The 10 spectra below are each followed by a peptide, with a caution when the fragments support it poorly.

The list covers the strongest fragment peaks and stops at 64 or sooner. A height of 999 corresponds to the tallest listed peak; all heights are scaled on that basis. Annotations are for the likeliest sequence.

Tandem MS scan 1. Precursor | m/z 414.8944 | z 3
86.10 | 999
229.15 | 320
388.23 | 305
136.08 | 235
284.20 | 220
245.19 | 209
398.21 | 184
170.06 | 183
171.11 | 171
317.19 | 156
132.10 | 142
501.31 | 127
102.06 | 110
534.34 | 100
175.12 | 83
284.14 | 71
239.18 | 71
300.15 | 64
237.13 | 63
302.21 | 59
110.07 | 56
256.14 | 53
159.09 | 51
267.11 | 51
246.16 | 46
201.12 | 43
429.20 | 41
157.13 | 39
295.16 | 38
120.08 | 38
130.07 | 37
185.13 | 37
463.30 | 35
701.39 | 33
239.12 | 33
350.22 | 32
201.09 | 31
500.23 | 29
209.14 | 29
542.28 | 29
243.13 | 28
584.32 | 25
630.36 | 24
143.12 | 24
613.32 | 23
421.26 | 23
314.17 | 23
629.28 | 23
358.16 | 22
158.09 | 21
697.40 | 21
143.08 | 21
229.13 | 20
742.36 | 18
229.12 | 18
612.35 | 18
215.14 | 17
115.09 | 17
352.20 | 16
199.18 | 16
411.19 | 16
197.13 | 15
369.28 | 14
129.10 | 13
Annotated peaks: y1 +R (175.12); y7 (701.39); b2 +EV (229.12); b3 +E (358.16); b4 +A (429.20); b5 +L (542.28); y1-NH3 (158.09); b4-H2O (411.19); a1 (102.06); a2 (201.12); int VEA (300.15); int EAL (314.17); L/I immonium (86.10)
Ranking:
  EVEALGGVEALR 0.55

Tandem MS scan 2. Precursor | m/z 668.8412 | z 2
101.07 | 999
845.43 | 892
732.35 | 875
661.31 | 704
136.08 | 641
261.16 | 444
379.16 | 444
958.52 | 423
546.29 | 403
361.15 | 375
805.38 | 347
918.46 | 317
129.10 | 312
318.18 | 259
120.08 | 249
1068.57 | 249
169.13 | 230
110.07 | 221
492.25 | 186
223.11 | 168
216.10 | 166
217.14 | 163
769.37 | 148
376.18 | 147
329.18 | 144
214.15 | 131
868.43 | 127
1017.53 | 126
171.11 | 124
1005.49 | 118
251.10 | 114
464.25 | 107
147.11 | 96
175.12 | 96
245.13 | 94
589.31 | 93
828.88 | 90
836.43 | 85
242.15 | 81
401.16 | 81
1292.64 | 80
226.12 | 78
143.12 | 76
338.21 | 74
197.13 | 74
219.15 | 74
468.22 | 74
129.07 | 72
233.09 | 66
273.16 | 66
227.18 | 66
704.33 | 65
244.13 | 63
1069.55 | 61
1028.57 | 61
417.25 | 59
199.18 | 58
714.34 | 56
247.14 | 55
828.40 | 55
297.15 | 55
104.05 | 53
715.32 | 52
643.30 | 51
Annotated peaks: none made
Ranking: none found

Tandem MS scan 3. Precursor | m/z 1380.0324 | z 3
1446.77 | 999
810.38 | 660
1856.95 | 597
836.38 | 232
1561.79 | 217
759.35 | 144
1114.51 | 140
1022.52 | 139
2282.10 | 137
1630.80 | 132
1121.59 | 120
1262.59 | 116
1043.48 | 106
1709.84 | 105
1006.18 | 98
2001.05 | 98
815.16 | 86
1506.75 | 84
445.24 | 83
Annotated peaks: y8 (810.38); y10 +LV (1022.52); y11 +V (1121.59); y14 +PDI (1446.77); y15 +D (1561.79); y21 (2282.10); b10 (1043.48); b11 +A (1114.51); b14(2+) +FQQ (759.35); b15 +I (1630.80); b17 +LL (1856.95); int PIAY (445.24)
Ranking:
  SHIGDADYIAAFQQILLPIAYEFDPDIVLVSAGFDSAR 0.90
Mods: none
Molecular formula: C191H285N45O58
Share of listed intensity explained: 81%
Bonds covered: 10 of 37
From protein: Histone deacetylase domain-containing protein (NEMVEDRAFT_v1g11424, A7SSG8)
Position in protein: 242-279

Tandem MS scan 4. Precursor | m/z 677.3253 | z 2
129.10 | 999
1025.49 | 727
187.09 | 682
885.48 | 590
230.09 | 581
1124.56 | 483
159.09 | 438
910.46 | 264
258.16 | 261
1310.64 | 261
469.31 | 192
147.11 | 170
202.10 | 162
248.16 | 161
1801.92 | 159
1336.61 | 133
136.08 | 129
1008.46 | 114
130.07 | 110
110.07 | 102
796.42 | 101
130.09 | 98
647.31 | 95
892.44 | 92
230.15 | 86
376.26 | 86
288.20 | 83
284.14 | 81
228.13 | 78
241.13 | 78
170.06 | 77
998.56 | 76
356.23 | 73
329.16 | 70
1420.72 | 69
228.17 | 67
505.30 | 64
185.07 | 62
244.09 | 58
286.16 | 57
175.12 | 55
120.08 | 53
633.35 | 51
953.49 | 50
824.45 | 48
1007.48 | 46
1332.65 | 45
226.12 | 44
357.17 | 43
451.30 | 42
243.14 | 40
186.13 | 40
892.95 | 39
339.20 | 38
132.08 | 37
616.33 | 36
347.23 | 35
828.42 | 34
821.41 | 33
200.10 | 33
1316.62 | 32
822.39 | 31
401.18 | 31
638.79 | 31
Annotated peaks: none made
Ranking: unidentified

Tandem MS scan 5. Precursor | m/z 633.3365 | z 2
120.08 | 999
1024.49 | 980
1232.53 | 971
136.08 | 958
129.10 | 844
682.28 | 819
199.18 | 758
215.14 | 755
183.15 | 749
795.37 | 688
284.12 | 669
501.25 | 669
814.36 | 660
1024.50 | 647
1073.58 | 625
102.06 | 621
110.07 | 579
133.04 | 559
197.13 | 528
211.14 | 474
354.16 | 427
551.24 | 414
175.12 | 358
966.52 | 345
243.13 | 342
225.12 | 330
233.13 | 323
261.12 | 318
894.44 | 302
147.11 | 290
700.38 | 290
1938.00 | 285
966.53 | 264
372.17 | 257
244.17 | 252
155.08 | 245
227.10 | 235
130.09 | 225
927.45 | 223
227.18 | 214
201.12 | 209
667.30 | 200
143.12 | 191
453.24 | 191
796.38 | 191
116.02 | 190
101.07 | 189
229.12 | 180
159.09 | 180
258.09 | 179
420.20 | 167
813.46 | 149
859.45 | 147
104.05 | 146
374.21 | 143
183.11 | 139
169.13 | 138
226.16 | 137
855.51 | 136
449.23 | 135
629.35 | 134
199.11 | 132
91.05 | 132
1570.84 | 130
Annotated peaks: none made
Ranking: none found

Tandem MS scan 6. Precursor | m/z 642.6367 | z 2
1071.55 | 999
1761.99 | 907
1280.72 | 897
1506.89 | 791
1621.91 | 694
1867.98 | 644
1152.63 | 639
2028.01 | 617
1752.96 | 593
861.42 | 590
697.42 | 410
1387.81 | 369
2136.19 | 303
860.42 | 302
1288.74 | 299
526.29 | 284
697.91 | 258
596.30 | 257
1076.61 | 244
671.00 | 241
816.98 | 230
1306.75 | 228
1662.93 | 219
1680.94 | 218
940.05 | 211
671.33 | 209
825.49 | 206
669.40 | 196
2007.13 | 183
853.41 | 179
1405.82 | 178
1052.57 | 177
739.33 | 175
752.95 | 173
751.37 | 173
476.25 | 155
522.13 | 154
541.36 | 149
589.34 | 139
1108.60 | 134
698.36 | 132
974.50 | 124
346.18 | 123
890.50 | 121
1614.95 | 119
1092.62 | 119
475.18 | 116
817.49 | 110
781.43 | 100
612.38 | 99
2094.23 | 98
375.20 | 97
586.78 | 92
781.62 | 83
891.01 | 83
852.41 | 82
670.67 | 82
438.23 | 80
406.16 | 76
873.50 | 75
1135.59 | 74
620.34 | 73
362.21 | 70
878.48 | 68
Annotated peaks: none made
Ranking: unassigned

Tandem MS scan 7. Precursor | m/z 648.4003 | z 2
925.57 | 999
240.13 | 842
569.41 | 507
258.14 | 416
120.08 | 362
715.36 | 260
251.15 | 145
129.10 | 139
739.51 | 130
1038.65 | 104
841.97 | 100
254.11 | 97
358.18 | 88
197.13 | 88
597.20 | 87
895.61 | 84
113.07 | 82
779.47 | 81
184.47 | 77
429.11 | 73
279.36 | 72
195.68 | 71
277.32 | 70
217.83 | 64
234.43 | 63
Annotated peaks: none made
Ranking: no peptide assigned

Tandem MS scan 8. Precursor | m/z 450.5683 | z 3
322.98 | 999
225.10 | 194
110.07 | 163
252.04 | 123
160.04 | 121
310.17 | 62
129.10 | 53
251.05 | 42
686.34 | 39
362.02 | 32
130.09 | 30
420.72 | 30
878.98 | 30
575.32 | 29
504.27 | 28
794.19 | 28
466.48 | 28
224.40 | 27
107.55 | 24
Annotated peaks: y5 (504.27); y6 +A (575.32); y8(2+) +HQ (420.72); b2 +SH (225.10); y1-H2O (129.10); y1-NH3 (130.09); y7-NH3 (686.34); H immonium (110.07)
Ranking:
  SHTLAHQATQAGK 0.90
Mods: none
Molecular formula: C56H92N20O19
Share of listed intensity explained: 27%
Bonds covered: 4 of 12

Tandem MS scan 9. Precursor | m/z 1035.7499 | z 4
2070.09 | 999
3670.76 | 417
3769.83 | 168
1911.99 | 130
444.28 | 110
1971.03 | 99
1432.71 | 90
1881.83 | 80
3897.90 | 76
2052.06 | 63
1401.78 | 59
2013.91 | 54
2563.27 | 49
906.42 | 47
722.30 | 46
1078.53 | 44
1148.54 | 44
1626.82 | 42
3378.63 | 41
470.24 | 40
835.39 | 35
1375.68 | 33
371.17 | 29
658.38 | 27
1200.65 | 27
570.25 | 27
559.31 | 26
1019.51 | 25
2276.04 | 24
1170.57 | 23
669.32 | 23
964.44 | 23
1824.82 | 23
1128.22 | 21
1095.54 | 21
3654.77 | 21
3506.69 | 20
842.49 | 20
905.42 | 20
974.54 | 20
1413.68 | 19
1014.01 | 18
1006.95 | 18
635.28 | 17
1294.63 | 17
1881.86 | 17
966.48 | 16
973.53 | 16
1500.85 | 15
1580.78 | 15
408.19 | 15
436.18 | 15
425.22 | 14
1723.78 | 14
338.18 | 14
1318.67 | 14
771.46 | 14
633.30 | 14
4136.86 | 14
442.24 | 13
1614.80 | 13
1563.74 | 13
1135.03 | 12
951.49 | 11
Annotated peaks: y2 +YR (338.18); y4 +C(cam)H (635.28); y5 +S (722.30); y6 +L (835.39); y7 +A (906.42); y8 +L (1019.51); y9 +E (1148.54); y11 +GL (1318.67); y12 +G (1375.68); y13 +G (1432.71); y14 +M (1563.74); y15 +C(cam) (1723.78); y16 +T (1824.82); y17 +G (1881.83); y18(2+) +M (1006.95); y24 (2563.27); y33 (3670.76); y34 +V (3769.83); y35 +Q (3897.90); b4 (371.17); b5 +V (470.24); b6 +Y (633.30); a5 (442.24)
Ranking:
  GGQQVYQFLEDSPKPVVAAIMGTC(cam)MGGGLELALSC(cam)HYR 0.99
Mods: carbamidomethylation on C24 and carbamidomethylation on C35
Molecular formula: C180H283N49O55S4
Share of listed intensity explained: 37%
Bonds covered: 20 of 37

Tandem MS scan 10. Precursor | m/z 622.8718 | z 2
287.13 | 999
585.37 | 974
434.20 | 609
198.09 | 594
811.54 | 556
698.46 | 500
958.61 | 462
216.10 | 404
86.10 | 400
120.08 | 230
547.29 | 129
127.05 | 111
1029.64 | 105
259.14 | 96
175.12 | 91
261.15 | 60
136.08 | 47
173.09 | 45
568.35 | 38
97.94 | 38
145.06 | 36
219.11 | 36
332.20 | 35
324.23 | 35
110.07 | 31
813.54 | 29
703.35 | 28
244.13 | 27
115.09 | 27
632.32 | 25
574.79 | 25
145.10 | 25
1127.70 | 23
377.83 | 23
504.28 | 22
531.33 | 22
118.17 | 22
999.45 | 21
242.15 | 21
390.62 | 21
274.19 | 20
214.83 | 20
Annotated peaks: y1 +R (175.12); y5 (585.37); y6 +L (698.46); y7 +I (811.54); b4 (434.20); b5 +I (547.29); y5-NH3 (568.35); L/I immonium (86.10); Y immonium (136.08)
Ranking:
  VYGNILVITPR 0.60

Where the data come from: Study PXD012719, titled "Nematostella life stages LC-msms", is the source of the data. The sample was obtained from Nematostella vectensis. The peptides result from digestion with trypsin. The mass spectrometer used for acquisition was Q Exactive. Note that fragments of known charge are reported as if singly charged.